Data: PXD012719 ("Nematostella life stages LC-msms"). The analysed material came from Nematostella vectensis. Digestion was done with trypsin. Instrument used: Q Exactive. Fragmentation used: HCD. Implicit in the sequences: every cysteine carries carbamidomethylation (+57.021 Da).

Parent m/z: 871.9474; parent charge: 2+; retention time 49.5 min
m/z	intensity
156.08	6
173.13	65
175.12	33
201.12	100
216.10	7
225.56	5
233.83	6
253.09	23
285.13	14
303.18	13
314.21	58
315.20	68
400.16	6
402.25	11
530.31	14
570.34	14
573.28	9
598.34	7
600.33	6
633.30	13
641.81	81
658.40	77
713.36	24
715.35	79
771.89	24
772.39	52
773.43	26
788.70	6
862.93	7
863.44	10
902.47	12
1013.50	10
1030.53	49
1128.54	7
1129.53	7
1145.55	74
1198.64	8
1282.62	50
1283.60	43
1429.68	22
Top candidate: TVLFHDQEDKQVQR, confident
Mods: none; Calculated monoisotopic mass: 1741.8747 Da; Precursor error: +3.2 ppm; Cleavages seen: 12 of 13; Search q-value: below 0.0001; From protein: Uncharacterized protein (NEMVEDRAFT_v1g238064, A7RGF1); Protein positions: 382-395; Protein's organism: Nematostella vectensis; Measured neutral mass: 1741.880 Da; Order not shown by the fragments: T1-V2
Peak identities: 175.12 y1+, 303.18 y2+, 402.25 y3+, 530.31 y4+, 658.40 y5+, 773.43 y6+, 902.47 y7+, 1030.53 y8+, 1145.55 y9+, 573.28 y9++, 1282.62 y10+, 641.81 y10++, 1429.68 y11+, 715.35 y11++, 771.89 y12++, 201.12 b2+, 314.21 b3+, 598.34 b5+, 713.36 b6+, 1013.50 y8-NH3+, 1128.54 y9-NH3+, 633.30 y10-NH3++, 173.13 a2+, 570.34 a5+, 862.93 precursor-H2O++, 863.44 precursor-NH3++, 253.09 int(HD), 285.13 int(FH), 400.16 int(FHD), 1129.53 y9-NH3+ isotope